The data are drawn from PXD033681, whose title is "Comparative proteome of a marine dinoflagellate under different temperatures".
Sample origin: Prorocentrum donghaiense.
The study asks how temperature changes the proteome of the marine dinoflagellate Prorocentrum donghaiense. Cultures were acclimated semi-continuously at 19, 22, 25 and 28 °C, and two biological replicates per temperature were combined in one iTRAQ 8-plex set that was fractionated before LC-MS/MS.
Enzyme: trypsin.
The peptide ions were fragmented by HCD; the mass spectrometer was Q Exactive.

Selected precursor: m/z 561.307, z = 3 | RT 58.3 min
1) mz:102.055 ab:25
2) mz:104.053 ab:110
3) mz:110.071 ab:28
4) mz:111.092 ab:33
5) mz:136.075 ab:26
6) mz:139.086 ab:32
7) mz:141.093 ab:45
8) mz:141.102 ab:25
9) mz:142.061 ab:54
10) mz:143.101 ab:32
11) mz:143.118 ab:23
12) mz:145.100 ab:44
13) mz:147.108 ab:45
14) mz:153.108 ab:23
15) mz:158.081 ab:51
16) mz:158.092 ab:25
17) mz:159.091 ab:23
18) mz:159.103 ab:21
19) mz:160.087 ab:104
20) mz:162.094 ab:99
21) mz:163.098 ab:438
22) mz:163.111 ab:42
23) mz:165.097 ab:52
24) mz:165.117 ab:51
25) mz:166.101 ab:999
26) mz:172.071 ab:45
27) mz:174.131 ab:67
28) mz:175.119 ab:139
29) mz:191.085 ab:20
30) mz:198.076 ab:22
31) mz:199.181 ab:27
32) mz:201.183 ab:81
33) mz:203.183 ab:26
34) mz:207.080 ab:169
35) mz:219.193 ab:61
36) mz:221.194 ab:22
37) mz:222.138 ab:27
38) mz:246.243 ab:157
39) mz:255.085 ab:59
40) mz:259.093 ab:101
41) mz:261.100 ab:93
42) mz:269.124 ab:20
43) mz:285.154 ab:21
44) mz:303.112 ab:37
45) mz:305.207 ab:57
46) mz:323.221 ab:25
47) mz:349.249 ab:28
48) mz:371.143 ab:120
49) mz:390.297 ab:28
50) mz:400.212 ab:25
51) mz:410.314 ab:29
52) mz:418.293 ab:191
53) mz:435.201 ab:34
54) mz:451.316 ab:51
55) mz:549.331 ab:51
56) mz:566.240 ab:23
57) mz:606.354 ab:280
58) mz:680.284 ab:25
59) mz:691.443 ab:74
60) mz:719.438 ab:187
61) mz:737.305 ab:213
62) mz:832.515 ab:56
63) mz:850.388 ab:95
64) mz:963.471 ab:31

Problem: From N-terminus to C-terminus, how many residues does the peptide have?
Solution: Number of residues: 12.

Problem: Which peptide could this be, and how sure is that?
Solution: [iTRAQ8plex]-LMGLLIGNMMER, probability 99%

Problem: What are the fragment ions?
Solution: 102.055 = imm E; 104.053 = imm M; 158.092 = y1-NH3; 175.119 = y1; 285.154 = internal-IGN; 303.112 = internal-GNM; 390.297 = a1; 418.293 = b1; 435.201 = y3; 549.331 = b2; 566.240 = y4; 606.354 = b3; 680.284 = y5; 691.443 = a4; 719.438 = b4; 737.305 = y6; 832.515 = b5; 850.388 = y7; 963.471 = y8

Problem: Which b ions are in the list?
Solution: b1, b2, b3, b4 and b5.